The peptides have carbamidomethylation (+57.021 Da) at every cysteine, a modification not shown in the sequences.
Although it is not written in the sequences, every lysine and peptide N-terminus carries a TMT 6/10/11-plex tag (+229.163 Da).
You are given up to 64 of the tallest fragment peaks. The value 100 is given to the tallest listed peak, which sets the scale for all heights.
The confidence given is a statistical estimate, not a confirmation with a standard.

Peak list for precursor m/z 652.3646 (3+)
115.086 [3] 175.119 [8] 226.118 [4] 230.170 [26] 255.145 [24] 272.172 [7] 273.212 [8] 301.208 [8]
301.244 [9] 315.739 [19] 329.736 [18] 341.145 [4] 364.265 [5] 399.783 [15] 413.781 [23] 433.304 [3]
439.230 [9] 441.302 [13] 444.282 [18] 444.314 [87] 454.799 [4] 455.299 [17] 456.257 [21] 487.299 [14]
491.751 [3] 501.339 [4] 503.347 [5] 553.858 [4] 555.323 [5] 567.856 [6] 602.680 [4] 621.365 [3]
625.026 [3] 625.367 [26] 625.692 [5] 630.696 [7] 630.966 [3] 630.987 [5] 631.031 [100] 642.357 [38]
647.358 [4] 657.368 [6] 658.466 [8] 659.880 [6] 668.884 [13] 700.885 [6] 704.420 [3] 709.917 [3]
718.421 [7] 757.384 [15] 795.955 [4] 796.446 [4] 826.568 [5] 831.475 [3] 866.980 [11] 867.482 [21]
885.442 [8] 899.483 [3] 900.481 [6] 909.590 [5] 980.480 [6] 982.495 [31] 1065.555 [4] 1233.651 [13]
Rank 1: AKPAM(ox)PQDSVPSPR (99%)
Modified residues: oxidation on M5
Calculated monoisotopic mass: 1954.0712 Da
Error: +0.4 ppm
Organism: Rattus norvegicus
Observed mass: 1954.072 Da
Residues whose order the peaks leave open: P3-A4, P11-S12
Identified fragments: y1 (175.119), y2 (272.172), y4 (456.257), y5 (555.323), y6 (642.357), y7 (757.384), y8 (885.442), y9 (982.495), y9++ (491.751), b1 (301.208), b2 (658.466), b2++ (329.736), b4++ (413.781), b5++ (487.299), b8++ (657.368), b9++ (700.885), y2-NH3 (255.145), y4-NH3 (439.230), b5-CH4SO (909.590), a1 (273.212), prec-CH4SO+++ (631.031), PQD internal (341.145), intact tag (230.170)

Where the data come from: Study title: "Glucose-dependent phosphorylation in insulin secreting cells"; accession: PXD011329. Sample origin: Rattus norvegicus. RIPA lysis, TCEP reduction, iodoacetamide alkylation, methanol/chloroform precipitation, trypsin/LysC digestion, TMT10plex labelling and pooling, TiO2 phosphopeptide enrichment; nano RP-LC MS/MS on an LTQ Orbitrap Elite with C18 PepMap columns. Experimental condition: strain: INS-1E; material: cell lysate; medium: Krebs-Ringer bicarbonate HEPES buffer; multiplexed conditions: high glucose 16.7 mM and low glucose 2.5 mM at 5, 30 and 60 min. Digestion was done with trypsin. For these measurements the instrument was LTQ Orbitrap Elite.